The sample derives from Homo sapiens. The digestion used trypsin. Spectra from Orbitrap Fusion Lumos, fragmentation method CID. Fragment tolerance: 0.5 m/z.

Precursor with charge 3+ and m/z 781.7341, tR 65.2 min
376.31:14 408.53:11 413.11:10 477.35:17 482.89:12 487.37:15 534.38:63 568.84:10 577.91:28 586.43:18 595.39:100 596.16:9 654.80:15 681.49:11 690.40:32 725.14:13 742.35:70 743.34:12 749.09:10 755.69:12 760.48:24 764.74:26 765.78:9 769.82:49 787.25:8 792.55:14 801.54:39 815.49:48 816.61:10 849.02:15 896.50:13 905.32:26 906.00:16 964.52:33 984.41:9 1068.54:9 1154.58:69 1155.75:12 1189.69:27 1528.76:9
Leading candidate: (tmt)-GAEPSAPGGGGSPGAC(mmts)PALGTK(tmt)
P(correct): 0.90
Modified residues: a TMT 6/10/11-plex tag on the N-terminus, methylthio (MMTS) blocking on C16 and a TMT 6/10/11-plex tag on K22 | Formula: C93[13C]8H165N25[15N]2O32S2 | Precursor mass error: +1.7 ppm | Share of listed intensity explained: 80% | Cleavages seen: 11 of 21 | Source protein: Reticulon-3 (RTN3, O95197) | Neutral mass: 2342.180 Da | Termini: one end was not made by the enzyme | Residues the ladder does not order: G1-E3, P4-A6, P7-G8, G9-S12, P13-G14, P17-A18
Interpreted peaks: 595.39 (y10++), 742.35 (b6), 1154.58 (b12), 534.38 (y3), 815.49 (y6), 801.54 (y16++), 964.52 (y7), 690.40 (b15++), 577.91 (b12++), 1189.69 (y10), 764.74 (b16++), 905.32 (b19++), 477.35 (y2), 849.02 (b18++), 654.80 (b14++), 487.37 (b3), 376.31 (y1), 792.55 (y16-H2O++), 896.50 (b8), 1155.75 (b12 isotope), 482.89 (y7++), 743.34 (b6 isotope), 681.49 (b15-H2O++), 408.53 (y6++), 816.61 (y6 isotope), 568.84 (b12-H2O++), 984.41 (b21++ or y20-H2O++), 1528.76 (b16)